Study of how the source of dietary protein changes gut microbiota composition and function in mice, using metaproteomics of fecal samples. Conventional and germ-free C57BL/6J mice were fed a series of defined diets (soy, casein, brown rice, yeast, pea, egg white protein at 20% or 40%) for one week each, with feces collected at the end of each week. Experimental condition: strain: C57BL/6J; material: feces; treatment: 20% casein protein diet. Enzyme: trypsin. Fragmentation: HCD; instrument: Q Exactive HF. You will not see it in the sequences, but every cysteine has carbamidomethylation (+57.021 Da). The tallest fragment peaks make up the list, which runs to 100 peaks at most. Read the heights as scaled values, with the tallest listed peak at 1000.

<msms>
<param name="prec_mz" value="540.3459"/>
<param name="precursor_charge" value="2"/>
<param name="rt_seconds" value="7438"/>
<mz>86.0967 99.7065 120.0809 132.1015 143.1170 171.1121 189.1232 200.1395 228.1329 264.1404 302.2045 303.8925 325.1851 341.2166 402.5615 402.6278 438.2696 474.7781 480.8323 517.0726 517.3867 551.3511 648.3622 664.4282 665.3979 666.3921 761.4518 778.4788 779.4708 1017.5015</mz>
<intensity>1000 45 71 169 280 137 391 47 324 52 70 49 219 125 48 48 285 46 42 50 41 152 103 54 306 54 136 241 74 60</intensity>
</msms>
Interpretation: LNLPINIIGL [99%]
Mods: none
Monoisotopic mass: 1078.6750 Da
Bond coverage: 8 of 9
Cleavage: one end was not made by the enzyme
Interpreted peaks: [(132.1015, "y1"), (189.1232, "y2"), (302.2045, "y3"), (228.1329, "b2"), (341.2166, "b3"), (438.2696, "b4"), (551.3511, "b5"), (665.3979, "b6"), (778.4788, "b7"), (171.1121, "y2-H2O"), (648.3622, "b6-NH3"), (761.4518, "b7-NH3"), (200.1395, "a2"), (325.1851, "internal NLP"), (86.0967, "imm(L/I)")]